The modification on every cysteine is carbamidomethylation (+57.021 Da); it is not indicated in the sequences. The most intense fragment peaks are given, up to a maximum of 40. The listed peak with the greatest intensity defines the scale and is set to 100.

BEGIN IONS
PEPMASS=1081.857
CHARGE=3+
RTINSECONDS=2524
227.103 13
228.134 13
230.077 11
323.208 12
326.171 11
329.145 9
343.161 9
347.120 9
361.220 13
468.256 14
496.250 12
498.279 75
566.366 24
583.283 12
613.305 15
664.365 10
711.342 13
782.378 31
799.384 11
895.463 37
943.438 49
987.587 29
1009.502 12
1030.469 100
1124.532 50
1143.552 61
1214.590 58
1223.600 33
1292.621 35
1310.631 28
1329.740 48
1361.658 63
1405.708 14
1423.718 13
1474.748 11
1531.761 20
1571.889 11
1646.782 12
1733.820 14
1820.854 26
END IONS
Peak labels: y3 +SVR (361.220), y4 +H (498.279), y5 +D (613.305), y6 +W (799.384), y8 +GS (943.438), y9 +S (1030.469), y10 +L (1143.552), y11 +A (1214.590), y12 +F (1361.658), y13 +L (1474.748), y14 +G (1531.761), y15 +D (1646.782), y16 +S (1733.820), y17 +S (1820.854), b5 (496.250), b6 +S (583.283), b7 +Q (711.342), b8 +A (782.378), b9 +I (895.463), b10 +N (1009.502), b11 +D (1124.532), b12 +V (1223.600), b13 +S (1310.631), b14 +I (1423.718), b13-H2O (1292.621), b14-H2O (1405.708), a5 (468.256), int IN (228.134), int ND (230.077), int NDV (329.145), int IND (343.161), int SSDG (347.120)
ID: SLTGHSQAINDVSISSDGLFALSGSWDHSVR
Conf.: very high, 99%
Elemental formula: C139H215N41O49
Calculated monoisotopic mass: 3242.5592 Da
Cleavages seen: 23 of 30
From protein: Receptor for activated c kinase (PF3D7_0826700, Q8IBA0)
Residues: 67-97
Taxon: Plasmodium falciparum

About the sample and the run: The analysed material came from Plasmodium falciparum 3D7. Recorded for this sample: strain: 3D7; genotype: PfMed31 HA-tagged; treatment: bait: PfMed31-HA. The peptides come from proteins digested with trypsin. Spectra were acquired on Q Exactive.